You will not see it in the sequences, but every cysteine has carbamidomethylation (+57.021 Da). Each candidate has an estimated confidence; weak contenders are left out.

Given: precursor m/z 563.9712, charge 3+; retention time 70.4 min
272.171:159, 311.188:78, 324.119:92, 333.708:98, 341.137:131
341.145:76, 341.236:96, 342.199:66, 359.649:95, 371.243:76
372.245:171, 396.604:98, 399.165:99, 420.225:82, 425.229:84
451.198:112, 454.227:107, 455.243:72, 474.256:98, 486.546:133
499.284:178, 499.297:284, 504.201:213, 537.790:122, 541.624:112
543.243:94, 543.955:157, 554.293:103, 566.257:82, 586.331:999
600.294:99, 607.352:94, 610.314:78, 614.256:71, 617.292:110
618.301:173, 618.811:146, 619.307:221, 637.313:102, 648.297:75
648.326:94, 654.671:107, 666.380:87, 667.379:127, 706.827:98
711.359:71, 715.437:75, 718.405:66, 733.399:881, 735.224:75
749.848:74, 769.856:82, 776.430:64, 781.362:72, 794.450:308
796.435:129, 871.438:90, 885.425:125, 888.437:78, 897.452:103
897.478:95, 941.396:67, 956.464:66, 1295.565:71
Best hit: IVLQPNEYFSQVPR, probability 99%
PTMs: none
Chemical formula: C78H120N20O22
Calculated mass: 1688.8886 Da
Precursor error: +1.9 ppm
Bonds covered: 7 of 13
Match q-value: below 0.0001
Source protein: DUF4270 domain-containing protein (SAMN05444388_10815, A0A1M5R535)
Location: 491-504
Taxon: Flavobacterium johnsoniae
Order taken from the database: I1-Q4, P5-E7, P13-R14
Interpreted peaks:
- y5, 586.33
- y6, 733.40
- b7, 794.45
- y4, 499.30
- y10++ isotope, 619.31
- y2, 272.17
- y10++, 618.81
- int. PNE, 341.15
- y3, 371.24
- b7-H2O, 776.43

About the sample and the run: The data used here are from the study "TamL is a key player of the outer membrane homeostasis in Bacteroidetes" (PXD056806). Species sampled: Flavobacterium johnsoniae. Experimental condition: medium: CYE medium. The proteins were cleaved with trypsin. Data acquired on timsTOF Pro.